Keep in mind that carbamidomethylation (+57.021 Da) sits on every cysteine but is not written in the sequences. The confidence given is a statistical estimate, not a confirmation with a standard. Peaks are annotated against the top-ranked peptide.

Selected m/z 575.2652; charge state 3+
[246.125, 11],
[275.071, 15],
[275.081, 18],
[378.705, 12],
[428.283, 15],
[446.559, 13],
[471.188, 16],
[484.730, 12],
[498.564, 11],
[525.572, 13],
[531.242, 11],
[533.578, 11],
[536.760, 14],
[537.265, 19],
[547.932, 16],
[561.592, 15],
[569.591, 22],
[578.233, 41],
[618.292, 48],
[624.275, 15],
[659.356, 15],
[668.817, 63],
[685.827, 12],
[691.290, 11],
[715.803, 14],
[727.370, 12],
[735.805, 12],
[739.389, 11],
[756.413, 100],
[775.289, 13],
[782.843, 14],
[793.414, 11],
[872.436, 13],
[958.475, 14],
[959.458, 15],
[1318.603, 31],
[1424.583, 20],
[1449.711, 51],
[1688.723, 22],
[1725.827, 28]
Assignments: 659.356 y5, 756.413 y6, 958.475 y8, 536.760 y9^2, 618.292 y10^2, 668.817 y11^2, 1449.711 y12, 275.081 b2, 739.389 y6-NH3, 1318.603 y11-H2O, 569.591 parent-NH3^3, 537.265 y9^2 isotope
First choice: NCLTYNSDPSHFLR
Chance of being right: 0.99
Close rivals: nothing close
Modified residues: only the fixed ones; Theoretical neutral mass: 1722.7784 Da; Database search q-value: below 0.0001; Protein's organism: Saccharomyces cerevisiae

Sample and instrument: The sample analysed here came from Saccharomyces cerevisiae. The sample: strain: BY4741; material: isolated vacuoles; genotype: vps35 deletion; time: stationary phase. Digested with trypsin. Acquisition was done on timsTOF Pro.